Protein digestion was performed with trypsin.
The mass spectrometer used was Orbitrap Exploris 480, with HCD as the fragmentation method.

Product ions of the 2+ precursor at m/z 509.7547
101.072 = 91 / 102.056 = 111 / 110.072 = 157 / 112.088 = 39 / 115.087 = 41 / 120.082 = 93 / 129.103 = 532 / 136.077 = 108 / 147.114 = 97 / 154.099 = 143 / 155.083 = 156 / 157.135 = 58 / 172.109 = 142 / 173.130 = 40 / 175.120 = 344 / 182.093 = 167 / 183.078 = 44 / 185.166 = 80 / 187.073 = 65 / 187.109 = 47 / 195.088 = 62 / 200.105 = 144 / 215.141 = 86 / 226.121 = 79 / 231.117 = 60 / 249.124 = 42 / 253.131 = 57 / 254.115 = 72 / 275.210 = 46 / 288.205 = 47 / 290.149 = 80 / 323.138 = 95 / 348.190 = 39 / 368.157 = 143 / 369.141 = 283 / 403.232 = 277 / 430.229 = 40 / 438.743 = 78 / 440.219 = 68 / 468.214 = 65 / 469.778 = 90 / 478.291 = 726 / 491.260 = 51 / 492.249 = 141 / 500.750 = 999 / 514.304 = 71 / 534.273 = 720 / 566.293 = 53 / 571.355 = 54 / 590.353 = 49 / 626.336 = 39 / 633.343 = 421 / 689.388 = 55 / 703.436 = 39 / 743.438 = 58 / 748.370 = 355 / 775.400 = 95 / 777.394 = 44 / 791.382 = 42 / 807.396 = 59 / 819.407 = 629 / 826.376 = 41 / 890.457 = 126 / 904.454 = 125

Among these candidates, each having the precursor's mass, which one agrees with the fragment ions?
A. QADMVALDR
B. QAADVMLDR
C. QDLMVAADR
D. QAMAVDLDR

Option B, QAADVMLDR. The b and y ions that match come to 6 for A, 8 for B, 4 for C and 6 for D.

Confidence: 0.99
Fragment assignments: 500.750 -> precursor-H2O++; 534.273 -> y4; 819.407 -> y7; 633.343 -> y5; 748.370 -> y6; 175.120 -> y1; 369.141 -> b4-NH3; 403.232 -> y3; 182.093 -> b2-H2O; 200.105 -> b2; 368.157 -> b4-H2O; 172.109 -> a2; 101.072 -> a1; 290.149 -> y2; 254.115 -> b3-NH3; 468.214 -> b5-NH3; 187.073 -> int. AD; 231.117 -> int. VM; 253.131 -> b3-H2O; 183.078 -> b2-NH3; 826.376 -> b8-H2O; 112.088 -> imm. R-NH3